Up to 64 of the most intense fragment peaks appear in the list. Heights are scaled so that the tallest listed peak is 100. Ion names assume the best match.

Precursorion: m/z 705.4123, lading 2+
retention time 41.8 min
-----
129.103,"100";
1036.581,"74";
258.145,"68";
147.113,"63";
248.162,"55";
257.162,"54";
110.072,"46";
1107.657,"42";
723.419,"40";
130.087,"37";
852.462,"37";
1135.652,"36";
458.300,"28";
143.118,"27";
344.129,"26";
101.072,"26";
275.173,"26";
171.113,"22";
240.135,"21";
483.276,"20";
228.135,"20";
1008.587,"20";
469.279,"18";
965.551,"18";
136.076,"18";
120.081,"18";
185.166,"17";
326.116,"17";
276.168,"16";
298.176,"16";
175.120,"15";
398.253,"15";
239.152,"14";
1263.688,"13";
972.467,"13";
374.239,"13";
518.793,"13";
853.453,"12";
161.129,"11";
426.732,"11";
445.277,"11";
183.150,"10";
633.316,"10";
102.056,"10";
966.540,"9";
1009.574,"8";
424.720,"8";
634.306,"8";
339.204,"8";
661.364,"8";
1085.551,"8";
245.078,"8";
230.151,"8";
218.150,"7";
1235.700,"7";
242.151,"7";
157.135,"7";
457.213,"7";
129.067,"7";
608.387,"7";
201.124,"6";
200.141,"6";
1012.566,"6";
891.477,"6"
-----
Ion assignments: 101.072 = Q immonium, 102.056 = E immonium, 129.103 = y_1-H2O, 130.087 = y_1-NH3, 147.113 = y_1, 242.151 = b_2, 257.162 = y_2-H2O, 258.145 = y_2-NH3, 275.173 = y_2, 374.239 = y_3, 398.253 = b_3, 426.732 = b_7²⁺, 445.277 = y_4, 483.276 = b_8²⁺, 518.793 = b_9²⁺, 608.387 = b_5, 723.419 = b_6, 852.462 = b_7, 965.551 = b_8, 1008.587 = a_9, 1012.566 = y_9, 1036.581 = b_9, 1107.657 = a_10, 1135.652 = b_10
Matches:
1) LQRPIDELAVQK - almost certain
Formula: C62H108N18O19
Theoretical neutral mass: 1408.8038 Da
Matched intensity: 56%
Cleavages seen: 9 of 11
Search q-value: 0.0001
Observed mass: 1408.810 Da
Order not fixed by the main ion series: L1-Q2, P4-I5

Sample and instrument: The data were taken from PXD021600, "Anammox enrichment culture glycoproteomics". The study's record names Candidatus Kuenenia stuttgartensis and Candidatus Brocadia sapporoensis. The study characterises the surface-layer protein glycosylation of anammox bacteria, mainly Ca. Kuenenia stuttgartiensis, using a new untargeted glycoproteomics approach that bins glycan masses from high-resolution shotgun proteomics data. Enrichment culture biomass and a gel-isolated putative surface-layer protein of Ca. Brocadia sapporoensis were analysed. Sample details: material: enrichment culture biomass. The protease used was trypsin. The peptide ions were fragmented by HCD; the mass spectrometer was Q Exactive.